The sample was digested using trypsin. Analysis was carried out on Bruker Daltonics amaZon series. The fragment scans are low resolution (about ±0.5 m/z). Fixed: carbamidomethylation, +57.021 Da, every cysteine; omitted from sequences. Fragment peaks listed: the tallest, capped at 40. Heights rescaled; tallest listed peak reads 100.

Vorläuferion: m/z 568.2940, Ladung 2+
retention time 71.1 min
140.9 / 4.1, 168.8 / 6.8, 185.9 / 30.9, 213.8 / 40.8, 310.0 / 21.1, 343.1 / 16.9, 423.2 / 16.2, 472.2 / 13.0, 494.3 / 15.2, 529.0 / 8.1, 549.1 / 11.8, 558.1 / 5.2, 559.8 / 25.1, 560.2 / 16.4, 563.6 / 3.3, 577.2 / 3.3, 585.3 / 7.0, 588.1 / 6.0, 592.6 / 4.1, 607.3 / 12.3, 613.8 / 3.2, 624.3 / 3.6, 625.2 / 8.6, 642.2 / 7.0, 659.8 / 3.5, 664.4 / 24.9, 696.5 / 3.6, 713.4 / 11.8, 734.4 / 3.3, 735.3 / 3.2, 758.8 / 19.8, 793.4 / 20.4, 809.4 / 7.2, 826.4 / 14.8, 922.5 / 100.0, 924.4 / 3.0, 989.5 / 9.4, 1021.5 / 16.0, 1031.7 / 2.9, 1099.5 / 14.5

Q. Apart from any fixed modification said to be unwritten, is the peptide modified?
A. None to report.

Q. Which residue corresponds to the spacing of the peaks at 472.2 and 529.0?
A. Difference 56.8, in line with glycine (G) (residue mass 57.0).

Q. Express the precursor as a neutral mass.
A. Applying (m/z − 1.00728) × 2 yields 1134.573 Da.

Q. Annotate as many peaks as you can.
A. a2 at 185.9, b2 at 213.8, y2 at 310.0, b3 at 343.1, y3 at 423.2, b4 at 472.2, y4 at 494.3, b5 at 529.0, prec-NH3^2 at 560.2, y5 at 607.3, b6-H2O at 624.3, b6-NH3 at 625.2, b6 at 642.2, y6 at 664.4, b7-NH3 at 696.5, b7 at 713.4, y7 at 793.4, b8-NH3 at 809.4, b8 at 826.4, y8 at 922.5, b9 at 989.5, y9 at 1021.5

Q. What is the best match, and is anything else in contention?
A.
#1 NVEEGLALYK [very strong]

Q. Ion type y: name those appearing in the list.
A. y2, y3, y4, y5, y6, y7, y8 and y9.

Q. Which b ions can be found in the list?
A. b2, b3, b4, b5, b6, b7, b8 and b9.

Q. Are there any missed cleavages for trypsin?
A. No, none.